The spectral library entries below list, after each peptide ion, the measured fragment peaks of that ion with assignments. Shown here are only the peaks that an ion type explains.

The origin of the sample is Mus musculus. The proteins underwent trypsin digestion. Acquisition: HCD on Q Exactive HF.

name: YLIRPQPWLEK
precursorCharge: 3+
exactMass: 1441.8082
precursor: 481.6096
x: [102.055, 129.102, 130.086, 136.076, 147.113, 249.160, 258.144, 270.192, 276.156, 277.155, 284.140, 389.239, 495.304, 527.293, 575.320, 583.838, 640.380, 672.376, 897.484]
h: [402, 2052, 1444, 9999, 2812, 3239, 1210, 453, 879, 698, 428, 609, 783, 392, 299, 3672, 1969, 648, 540]
label: ["imm. E", "y1-H2O", "y1-NH3", "imm. Y", "y1", "a2", "y2-H2O", "IR internal", "y2", "b2", "PW internal", "y3", "IRPQ internal", "y8++", "y4", "y9++", "y10++", "y5", "y7"]
Confidence in the match: confident

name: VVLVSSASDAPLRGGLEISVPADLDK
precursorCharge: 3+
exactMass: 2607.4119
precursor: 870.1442
x: [129.102, 130.086, 147.113, 171.149, 185.165, 199.144, 201.122, 213.159, 262.140, 284.125, 312.228, 375.224, 383.300, 411.297, 490.248, 512.234, 658.340, 840.475, 844.435, 875.994, 933.491, 977.011, 977.513, 1012.522, 1056.046, 1099.571, 1149.095, 1205.633]
h: [2049, 1382, 3154, 4218, 2561, 9999, 1056, 1623, 1739, 1213, 6992, 1261, 844, 898, 845, 1807, 8431, 1153, 1511, 2552, 1394, 1744, 3992, 1988, 1508, 6796, 1942, 1472]
label: ["y1-H2O", "y1-NH3", "y1", "a2", "VL-CO internal", "b2", "IS internal", "VL internal", "y2", "DAP internal", "b3", "y3", "a4", "b4", "y4", "PADLD internal", "y6", "y16++", "y8", "y17++", "y18++", "y19++", "y19++ 13C", "y20++", "y21++", "y22++", "y23++", "y24++"]
Confidence in the match: confident